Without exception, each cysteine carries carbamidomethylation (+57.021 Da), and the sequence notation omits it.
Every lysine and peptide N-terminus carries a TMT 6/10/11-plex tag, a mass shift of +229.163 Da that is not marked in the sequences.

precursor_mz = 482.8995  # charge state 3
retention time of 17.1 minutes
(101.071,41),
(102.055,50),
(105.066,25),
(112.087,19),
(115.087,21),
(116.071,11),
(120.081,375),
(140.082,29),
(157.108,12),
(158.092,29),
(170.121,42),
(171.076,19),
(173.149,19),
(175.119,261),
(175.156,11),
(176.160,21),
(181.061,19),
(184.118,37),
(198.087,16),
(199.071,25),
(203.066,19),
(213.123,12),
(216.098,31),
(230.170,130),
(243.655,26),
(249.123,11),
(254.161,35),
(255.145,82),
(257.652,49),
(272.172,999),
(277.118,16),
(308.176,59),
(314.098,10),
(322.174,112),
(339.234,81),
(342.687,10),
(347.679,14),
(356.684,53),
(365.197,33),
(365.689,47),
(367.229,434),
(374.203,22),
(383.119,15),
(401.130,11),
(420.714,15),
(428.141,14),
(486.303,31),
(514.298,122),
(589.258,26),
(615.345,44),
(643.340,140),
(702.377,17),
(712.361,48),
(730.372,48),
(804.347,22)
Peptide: HFESQSDDPR (0.99)
Modified residues: only the fixed ones | Chemical formula: C58[13C]4H92N17[15N]O22 | Mass error: +2.0 ppm | Intensity explained: 88% | Cleavages seen: 7 of 9 | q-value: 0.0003 | Protein match: Caspase-7 (Casp7, A6JI19) | Species: Rattus norvegicus | Precursor neutral mass: 1445.677 Da | Residues the ladder does not order: S6-D8
Peak identities:
  175.119 y_1
  272.172 y_2
  589.258 y_5
  804.347 y_7
  367.229 b_1
  184.118 b_1 2+
  514.298 b_2
  257.652 b_2 2+
  643.340 b_3
  322.174 b_3 2+
  730.372 b_4
  365.689 b_4 2+
  157.108 y_1-H2O
  158.092 y_1-NH3
  254.161 y_2-H2O
  255.145 y_2-NH3
  712.361 b_4-H2O
  356.684 b_4-H2O 2+
  420.714 b_5-H2O 2+
  339.234 a_1
  486.303 a_2
  615.345 a_3
  702.377 a_4
  198.087 internal SQ-H2O
  203.066 internal SD
  216.098 internal SQ
  249.123 internal FE-CO
  277.118 internal FE
  101.071 Imm-Q
  102.055 Imm-E
  112.087 Imm-R-NH3
  120.081 Imm-F
  230.170 tag ion

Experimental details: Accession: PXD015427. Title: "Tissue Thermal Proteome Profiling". Source species: Rattus norvegicus. The peptides result from digestion with trypsin. Spectra from Q Exactive, fragmentation method HCD.